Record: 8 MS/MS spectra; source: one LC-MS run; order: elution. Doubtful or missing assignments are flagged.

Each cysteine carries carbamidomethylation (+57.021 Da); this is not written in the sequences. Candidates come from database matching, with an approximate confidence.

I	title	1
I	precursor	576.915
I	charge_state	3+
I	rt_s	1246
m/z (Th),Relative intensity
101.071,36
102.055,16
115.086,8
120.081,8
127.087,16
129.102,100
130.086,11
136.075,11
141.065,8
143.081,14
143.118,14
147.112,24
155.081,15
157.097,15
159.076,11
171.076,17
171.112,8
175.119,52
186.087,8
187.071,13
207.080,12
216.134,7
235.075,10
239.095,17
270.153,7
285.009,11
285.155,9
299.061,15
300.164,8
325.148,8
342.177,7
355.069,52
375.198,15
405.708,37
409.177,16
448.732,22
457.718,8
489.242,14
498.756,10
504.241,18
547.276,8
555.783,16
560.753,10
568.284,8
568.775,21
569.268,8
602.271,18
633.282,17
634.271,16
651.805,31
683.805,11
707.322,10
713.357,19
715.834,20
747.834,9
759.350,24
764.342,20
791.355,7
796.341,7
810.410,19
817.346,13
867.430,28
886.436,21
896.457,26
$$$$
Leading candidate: M[Oxidation]SQVMREW[Dioxidation]EEAER - tentative or M[Oxidation]SQVM[Dioxidation]REWEEAER - tentative
Source protein: Amyloid-beta precursor protein (APP, P05067)
Species: Homo sapiens
Observed mass: 1727.723 Da
Peak annotations (first sequence):
* 175.119 = y(1)
* 375.198 = y(3)
* 504.241 = y(4)
* 633.282 = y(5)
* 634.271 = y(9)(2+)
* 683.805 = y(10)(2+)
* 747.834 = y(11)(2+)
* 791.355 = y(12)(2+)
* 235.075 = b(2)
* 171.076 = b(2)-64
* 207.080 = a(2)
* 101.071 = imm. Q
* 102.055 = imm. E

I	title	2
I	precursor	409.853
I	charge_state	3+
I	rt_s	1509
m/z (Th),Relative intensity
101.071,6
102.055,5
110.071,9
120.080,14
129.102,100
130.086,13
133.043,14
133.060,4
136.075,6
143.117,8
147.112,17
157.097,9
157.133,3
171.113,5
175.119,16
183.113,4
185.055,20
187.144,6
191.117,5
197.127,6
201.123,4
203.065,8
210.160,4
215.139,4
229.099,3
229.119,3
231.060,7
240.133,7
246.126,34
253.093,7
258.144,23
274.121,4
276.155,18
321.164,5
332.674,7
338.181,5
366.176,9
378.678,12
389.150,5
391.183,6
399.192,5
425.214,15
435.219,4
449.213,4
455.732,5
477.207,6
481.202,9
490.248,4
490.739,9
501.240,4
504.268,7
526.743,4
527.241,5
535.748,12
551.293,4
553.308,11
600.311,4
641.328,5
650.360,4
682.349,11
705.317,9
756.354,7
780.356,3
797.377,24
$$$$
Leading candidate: N[Deamidated]N[Deamidated]QIDHIDEK - good
Mods: deamidation on N1 and deamidation on N2
Source protein: Lumican (LUM, P51884)
Species: Homo sapiens
Observed mass: 1226.537 Da
Peak annotations:
* 147.112 = y(1)
* 276.155 = y(2)
* 391.183 = y(3)
* 504.268 = y(4)
* 641.328 = y(5)
* 321.164 = y(5)(2+)
* 756.354 = y(6)
* 378.678 = y(6)(2+)
* 435.219 = y(7)(2+)
* 231.060 = b(2)
* 129.102 = y(1)-18
* 130.086 = y(1)-17
* 258.144 = y(2)-18
* 490.248 = y(8)-18(2+)
* 490.739 = y(8)-17(2+)
* 203.065 = a(2)
* 366.176 = internal IDH
* 481.202 = internal DHID
* 101.071 = imm. Q
* 102.055 = imm. E
* 110.071 = imm. H

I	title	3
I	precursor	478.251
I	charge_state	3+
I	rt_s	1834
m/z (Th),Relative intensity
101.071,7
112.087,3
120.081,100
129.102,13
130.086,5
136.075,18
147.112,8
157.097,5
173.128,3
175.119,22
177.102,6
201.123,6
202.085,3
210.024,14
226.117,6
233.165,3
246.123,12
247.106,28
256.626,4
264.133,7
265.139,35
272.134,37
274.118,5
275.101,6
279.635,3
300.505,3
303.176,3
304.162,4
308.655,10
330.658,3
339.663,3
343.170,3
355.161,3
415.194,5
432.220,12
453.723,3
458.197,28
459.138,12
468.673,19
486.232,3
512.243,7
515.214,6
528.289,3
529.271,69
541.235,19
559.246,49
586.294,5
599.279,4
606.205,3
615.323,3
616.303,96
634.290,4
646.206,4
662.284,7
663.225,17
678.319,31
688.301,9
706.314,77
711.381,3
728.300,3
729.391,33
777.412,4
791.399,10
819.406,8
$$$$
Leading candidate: RNANTFISPQQ[Deamidated]R - fair or RNANTFISPQ[Deamidated]QR - speculative
Source protein: Matrix Gla protein (MGP, P08493)
Species: Homo sapiens
Observed mass: 1431.731 Da
Peak annotations (first sequence):
* 175.119 = y(1)
* 304.162 = y(2)
* 432.220 = y(3)
* 529.271 = y(4)
* 265.139 = y(4)(2+)
* 616.303 = y(5)
* 308.655 = y(5)(2+)
* 729.391 = y(6)
* 415.194 = y(3)-17
* 512.243 = y(4)-17
* 256.626 = y(4)-17(2+)
* 599.279 = y(5)-17
* 711.381 = y(6)-18
* 173.128 = internal IS-28
* 201.123 = internal IS
* 226.117 = internal PQ
* 355.161 = internal PQQ[Deamidated]
* 101.071 = imm. Q
* 112.087 = imm. R-17
* 120.081 = imm. F

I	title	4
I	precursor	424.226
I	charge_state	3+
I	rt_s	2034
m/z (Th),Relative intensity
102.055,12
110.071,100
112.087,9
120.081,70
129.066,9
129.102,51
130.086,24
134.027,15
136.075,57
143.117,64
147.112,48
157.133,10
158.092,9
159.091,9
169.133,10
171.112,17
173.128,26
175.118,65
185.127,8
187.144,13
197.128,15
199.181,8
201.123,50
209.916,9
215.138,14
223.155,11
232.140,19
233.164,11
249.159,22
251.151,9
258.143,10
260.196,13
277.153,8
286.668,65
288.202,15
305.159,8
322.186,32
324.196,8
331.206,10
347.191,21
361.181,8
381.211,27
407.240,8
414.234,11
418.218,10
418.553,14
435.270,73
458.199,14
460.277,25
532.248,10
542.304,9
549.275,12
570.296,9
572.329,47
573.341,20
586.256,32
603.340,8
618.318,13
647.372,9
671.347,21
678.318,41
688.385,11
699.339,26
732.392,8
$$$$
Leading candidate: Q[Deamidated]GRN[Deamidated]GAIHIFR - good
Mods: deamidation on Q1 and deamidation on N4
Source protein: Periostin (POSTN, Q15063)
Species: Homo sapiens
Observed mass: 1269.656 Da
Peak annotations:
* 175.118 = y(1)
* 322.186 = y(2)
* 435.270 = y(3)
* 572.329 = y(4)
* 286.668 = y(4)(2+)
* 407.240 = y(7)(2+)
* 381.211 = y(10)(3+)
* 458.199 = b(4)
* 586.256 = b(6)
* 699.339 = b(7)
* 158.092 = y(1)-17
* 305.159 = y(2)-17
* 102.055 = a(1)
* 671.347 = a(7)
* 418.218 = prec-18(3+)
* 418.553 = prec-17(3+)
* 129.066 = internal GA
* 157.133 = internal AI-28
* 185.127 = internal AI
* 223.155 = internal IH-28
* 251.151 = internal IH
* 110.071 = imm. H
* 112.087 = imm. R-17
* 120.081 = imm. F

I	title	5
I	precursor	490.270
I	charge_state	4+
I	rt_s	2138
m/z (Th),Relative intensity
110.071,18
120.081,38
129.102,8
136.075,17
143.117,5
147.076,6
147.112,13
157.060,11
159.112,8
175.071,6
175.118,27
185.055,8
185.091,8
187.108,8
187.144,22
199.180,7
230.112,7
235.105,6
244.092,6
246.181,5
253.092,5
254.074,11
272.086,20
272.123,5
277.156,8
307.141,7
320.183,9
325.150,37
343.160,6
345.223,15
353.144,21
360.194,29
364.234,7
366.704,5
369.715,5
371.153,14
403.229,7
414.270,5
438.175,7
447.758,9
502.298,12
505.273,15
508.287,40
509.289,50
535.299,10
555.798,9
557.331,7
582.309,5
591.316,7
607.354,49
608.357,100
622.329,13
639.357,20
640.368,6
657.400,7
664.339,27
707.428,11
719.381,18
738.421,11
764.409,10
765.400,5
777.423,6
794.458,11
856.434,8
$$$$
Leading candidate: IIHGNQ[Deamidated]IATN[Deamidated]GVVHVIDR - fair or IIHGN[Deamidated]QIATN[Deamidated]GVVHVIDR - speculative
Source protein: Periostin (POSTN, Q15063)
Species: Homo sapiens
Observed mass: 1957.051 Da
Peak annotations (first sequence):
* 175.118 = y(1)
* 403.229 = y(3)
* 502.298 = y(4)
* 639.357 = y(5)
* 320.183 = y(5)(2+)
* 738.421 = y(6)
* 369.715 = y(6)(2+)
* 447.758 = y(8)(2+)
* 505.273 = y(9)(2+)
* 555.798 = y(10)(2+)
* 591.316 = y(11)(2+)
* 364.234 = b(3)
* 535.299 = b(5)
* 664.339 = b(6)
* 777.423 = b(7)
* 622.329 = y(5)-17
* 582.309 = y(11)-18(2+)
* 199.180 = a(2)
* 272.123 = internal N[Deamidated]GV
* 438.175 = internal HGNQ[Deamidated]
* 110.071 = imm. H

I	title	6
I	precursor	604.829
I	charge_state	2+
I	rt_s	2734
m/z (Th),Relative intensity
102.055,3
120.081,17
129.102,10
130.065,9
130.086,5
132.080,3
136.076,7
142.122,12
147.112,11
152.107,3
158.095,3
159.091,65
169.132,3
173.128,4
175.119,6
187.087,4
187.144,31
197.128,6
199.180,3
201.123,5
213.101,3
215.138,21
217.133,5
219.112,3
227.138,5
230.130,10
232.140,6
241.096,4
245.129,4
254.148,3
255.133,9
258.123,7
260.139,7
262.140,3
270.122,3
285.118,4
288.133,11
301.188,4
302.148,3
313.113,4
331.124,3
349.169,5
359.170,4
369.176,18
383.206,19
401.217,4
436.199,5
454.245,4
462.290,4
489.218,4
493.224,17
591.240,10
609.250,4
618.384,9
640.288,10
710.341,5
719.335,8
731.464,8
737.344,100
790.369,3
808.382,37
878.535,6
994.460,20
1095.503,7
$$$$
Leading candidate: SDGAFLGVTTLK - good
Mods: none
Source protein: Chondroadherin (CHAD, O15335)
Species: Homo sapiens
Observed mass: 1207.643 Da
Termini: one end was not made by the enzyme
Peak annotations:
* 147.112 = y(1)
* 462.290 = y(4)
* 618.384 = y(6)
* 731.464 = y(7)
* 878.535 = y(8)
* 331.124 = b(4)
* 129.102 = y(1)-18
* 130.086 = y(1)-17
* 313.113 = b(4)-18
* 120.081 = imm. F

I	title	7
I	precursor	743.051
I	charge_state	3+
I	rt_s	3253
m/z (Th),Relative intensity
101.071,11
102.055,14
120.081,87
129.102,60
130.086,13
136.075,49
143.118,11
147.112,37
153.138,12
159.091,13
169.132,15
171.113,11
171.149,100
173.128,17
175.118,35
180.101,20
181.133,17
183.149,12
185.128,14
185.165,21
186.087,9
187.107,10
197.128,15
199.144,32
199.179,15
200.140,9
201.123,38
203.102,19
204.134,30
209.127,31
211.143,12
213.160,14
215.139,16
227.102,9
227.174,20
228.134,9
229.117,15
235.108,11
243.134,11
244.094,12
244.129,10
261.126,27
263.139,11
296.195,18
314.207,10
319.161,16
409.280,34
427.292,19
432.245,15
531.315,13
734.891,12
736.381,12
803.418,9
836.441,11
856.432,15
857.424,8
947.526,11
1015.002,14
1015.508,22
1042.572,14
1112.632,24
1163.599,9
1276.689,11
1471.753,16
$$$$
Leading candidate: VVGGEDAKPGQFPWQ[Deamidated]VVLN[Deamidated]GK - fair
Observed mass: 2226.131 Da
Peak annotations:
* 147.112 = y(1)
* 204.134 = y(2)
* 319.161 = y(3)
* 432.245 = y(4)
* 531.315 = y(5)
* 1471.753 = y(13)
* 736.381 = y(13)(2+)
* 1015.002 = y(19)(2+)
* 199.144 = b(2)
* 129.102 = y(1)-18
* 130.086 = y(1)-17
* 187.107 = y(2)-17
* 181.133 = b(2)-18
* 171.149 = a(2)
* 244.094 = internal GGE
* 101.071 = imm. Q
* 102.055 = imm. E
* 120.081 = imm. F
* 159.091 = imm. W
* 1015.508 = y(19)(2+)+i

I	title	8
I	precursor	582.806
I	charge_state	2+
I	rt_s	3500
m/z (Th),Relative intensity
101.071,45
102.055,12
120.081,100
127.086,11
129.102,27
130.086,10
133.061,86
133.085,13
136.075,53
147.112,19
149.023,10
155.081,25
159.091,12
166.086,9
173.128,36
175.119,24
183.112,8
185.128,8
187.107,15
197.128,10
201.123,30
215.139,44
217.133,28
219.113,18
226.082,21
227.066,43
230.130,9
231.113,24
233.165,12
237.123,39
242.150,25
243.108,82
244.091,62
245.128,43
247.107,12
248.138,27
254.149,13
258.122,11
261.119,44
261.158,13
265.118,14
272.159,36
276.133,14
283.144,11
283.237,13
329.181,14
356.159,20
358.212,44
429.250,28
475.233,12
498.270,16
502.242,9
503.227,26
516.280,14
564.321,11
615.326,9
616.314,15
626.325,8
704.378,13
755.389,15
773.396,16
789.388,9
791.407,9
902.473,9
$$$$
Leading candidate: QFPFLASIQN - firm
Mods: none
Source protein: Azurocidin (AZU1, P20160)
Species: Homo sapiens
Observed mass: 1163.597 Da
Termini: one end was not made by the enzyme
Peak annotations:
* 133.061 = y(1)
* 261.119 = y(2)
* 276.133 = b(2)
* 704.378 = b(6)
* 791.407 = b(7)
* 243.108 = y(2)-18
* 244.091 = y(2)-17
* 258.122 = b(2)-18
* 356.159 = b(3)-17
* 502.242 = b(4)-18
* 503.227 = b(4)-17
* 615.326 = b(5)-18
* 616.314 = b(5)-17
* 773.396 = b(7)-18
* 101.071 = a(1)
* 248.138 = a(2)
* 254.149 = internal LAS-18
* 272.159 = internal LAS
* 329.181 = internal SIQ
* 358.212 = internal PFL
* 429.250 = internal PFLA
* 516.280 = internal PFLAS
* 120.081 = imm. F

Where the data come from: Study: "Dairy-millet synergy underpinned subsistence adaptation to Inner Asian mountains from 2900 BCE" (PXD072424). The sample comes from Homo sapiens. Experimental condition: material: dental calculus; extract: EDTA demineralization, FASP tryptic digest. Enzyme used for proteolysis: trypsin. Recorded on Q Exactive HF.